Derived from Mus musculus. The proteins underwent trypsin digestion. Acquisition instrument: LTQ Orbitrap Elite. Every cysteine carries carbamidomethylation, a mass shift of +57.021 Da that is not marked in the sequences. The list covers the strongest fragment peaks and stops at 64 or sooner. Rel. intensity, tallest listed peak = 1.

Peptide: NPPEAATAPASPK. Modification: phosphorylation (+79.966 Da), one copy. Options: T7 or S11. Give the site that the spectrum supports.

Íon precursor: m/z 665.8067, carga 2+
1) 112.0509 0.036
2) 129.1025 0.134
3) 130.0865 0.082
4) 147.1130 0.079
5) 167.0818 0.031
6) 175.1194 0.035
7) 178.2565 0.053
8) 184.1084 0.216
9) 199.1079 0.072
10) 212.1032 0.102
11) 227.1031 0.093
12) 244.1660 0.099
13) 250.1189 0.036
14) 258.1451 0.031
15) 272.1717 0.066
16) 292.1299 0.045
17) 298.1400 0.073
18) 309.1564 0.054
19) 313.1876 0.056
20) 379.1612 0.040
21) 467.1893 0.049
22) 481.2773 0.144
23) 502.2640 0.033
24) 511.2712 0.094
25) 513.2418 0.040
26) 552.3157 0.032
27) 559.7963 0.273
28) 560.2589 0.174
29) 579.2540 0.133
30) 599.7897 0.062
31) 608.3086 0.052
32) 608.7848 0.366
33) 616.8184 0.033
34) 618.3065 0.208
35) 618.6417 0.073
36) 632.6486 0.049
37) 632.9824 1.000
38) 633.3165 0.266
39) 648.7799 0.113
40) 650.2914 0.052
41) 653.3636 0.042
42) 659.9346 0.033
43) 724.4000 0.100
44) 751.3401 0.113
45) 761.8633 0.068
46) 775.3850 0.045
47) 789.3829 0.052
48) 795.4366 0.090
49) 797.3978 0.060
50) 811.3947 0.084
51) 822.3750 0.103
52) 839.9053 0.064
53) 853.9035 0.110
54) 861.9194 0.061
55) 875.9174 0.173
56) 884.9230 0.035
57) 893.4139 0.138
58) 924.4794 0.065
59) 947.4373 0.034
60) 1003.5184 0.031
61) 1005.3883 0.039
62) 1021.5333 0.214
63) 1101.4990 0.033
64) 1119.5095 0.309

Modification at S11 explains y5+ at 579.2540 and y6+ at 650.2914; modification at T7 does not. The modified residue is S11: NPPEAATAPAS[Phospho]PK.

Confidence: near certain, 99%
Fragment ions: y12++ at 608.7848; y11+ at 1119.5095; y12-H3PO4++ at 559.7963; a2+ at 184.1084; y11-H3PO4+ at 1021.5333; y11++ at 560.2589; y5-H3PO4+ at 481.2773; y9+ at 893.4139; y1-H2O+ at 129.1025; y5+ at 579.2540; y7+ at 751.3401; y8+ at 822.3750; b2+ at 212.1032; y8-H3PO4+ at 724.4000; y2+ at 244.1660; y11-H3PO4++ at 511.2712; internal PE at 227.1031; y9-H3PO4+ at 795.4366; y1-NH3+ at 130.0865; y1+ at 147.1130; internal PEA at 298.1400; internal PE-CO at 199.1079; y10-H3PO4+ at 924.4794; y3-H3PO4+ at 313.1876; b3+ at 309.1564; y6+ at 650.2914; b3-NH3+ at 292.1299; y7-H3PO4+ at 653.3636; prec-H3PO4++ at 616.8184; y11-H2O+ at 1101.4990; y6-H3PO4+ at 552.3157